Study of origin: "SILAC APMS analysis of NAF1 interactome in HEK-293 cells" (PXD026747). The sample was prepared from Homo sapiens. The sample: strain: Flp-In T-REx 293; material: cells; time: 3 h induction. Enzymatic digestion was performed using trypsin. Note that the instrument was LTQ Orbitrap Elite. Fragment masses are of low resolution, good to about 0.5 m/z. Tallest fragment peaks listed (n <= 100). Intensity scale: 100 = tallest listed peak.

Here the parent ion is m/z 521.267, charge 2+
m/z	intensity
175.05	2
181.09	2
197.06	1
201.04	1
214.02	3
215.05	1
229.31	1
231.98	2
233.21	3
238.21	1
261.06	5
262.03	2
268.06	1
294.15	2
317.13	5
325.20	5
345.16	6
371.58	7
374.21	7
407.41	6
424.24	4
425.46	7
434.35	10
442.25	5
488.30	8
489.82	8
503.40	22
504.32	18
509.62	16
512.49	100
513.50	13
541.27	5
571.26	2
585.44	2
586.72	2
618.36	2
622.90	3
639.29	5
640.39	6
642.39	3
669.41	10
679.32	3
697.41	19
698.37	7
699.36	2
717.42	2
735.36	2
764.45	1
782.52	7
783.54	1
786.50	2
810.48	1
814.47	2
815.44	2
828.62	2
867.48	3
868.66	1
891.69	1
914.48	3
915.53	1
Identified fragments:
m/z 325.20: y3 +GSR[Label:13C(6)]
m/z 424.24: y4 +V
m/z 640.39: y6 +TD
m/z 697.41: y7 +G
m/z 867.48: y9 +GL
m/z 434.35: y9++
m/z 231.98: b3 +SSG
m/z 345.16: b4 +L
m/z 503.40: b6 +GT
m/z 618.36: b7 +D
m/z 717.42: b8 +V
m/z 679.32: y7-H2O
m/z 214.02: b3-H2O
m/z 317.13: a4
m/z 374.21: a5
m/z 512.49: precursor-H2O++
m/z 698.37: y7 M+1
m/z 868.66: y9 M+1
What it could be:
#1 SSGLGTDVGSR[Label:13C(6)] (prob. 99%)
PTMs: a heavy SILAC label on R11
Chemical formula: C34[13C]6H70N14O18
Intensity explained: 55%
From protein: Myotubularin-related protein 5 (SBF1, O95248)
Species: Homo sapiens
Precursor neutral mass: 1040.519 Da
Residues whose order the peaks leave open: G9-R11